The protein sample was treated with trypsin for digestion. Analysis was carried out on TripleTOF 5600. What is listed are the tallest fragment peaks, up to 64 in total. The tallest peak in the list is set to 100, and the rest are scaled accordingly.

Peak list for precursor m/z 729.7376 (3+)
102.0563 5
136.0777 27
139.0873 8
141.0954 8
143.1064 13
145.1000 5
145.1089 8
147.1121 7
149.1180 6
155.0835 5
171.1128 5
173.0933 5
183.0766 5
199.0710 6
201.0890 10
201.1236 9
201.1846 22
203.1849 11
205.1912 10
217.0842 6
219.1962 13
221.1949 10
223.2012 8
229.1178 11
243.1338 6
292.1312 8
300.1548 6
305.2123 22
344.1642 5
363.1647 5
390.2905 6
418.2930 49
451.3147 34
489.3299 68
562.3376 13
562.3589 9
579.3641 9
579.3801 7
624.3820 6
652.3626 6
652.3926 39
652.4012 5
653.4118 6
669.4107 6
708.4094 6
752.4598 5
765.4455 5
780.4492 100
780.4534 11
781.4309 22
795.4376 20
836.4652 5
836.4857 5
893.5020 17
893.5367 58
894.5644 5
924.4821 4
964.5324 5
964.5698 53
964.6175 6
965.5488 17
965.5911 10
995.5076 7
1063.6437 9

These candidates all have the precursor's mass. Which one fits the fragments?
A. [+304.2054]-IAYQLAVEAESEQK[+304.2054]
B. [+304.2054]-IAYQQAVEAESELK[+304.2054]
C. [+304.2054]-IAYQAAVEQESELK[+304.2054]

Which one? A, [+304.2054]-IAYQLAVEAESEQK[+304.2054]. The b and y ion matches total 12 for A, 5 for B and 5 for C.

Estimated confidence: 99%
Explained peaks:
  136.0777 imm Y
  300.1548 int(AVE)
  305.2123 intact tag
  363.1647 int(AYQ)
  418.2930 b1
  451.3147 y1
  489.3299 b2
  562.3589 y2-NH3
  579.3801 y2
  652.4012 b3
  708.4094 y3
  752.4598 a4
  780.4534 b4
  795.4376 y4
  893.5367 b5
  924.4821 y5
  964.5698 b6
  995.5076 y6
  1063.6437 b7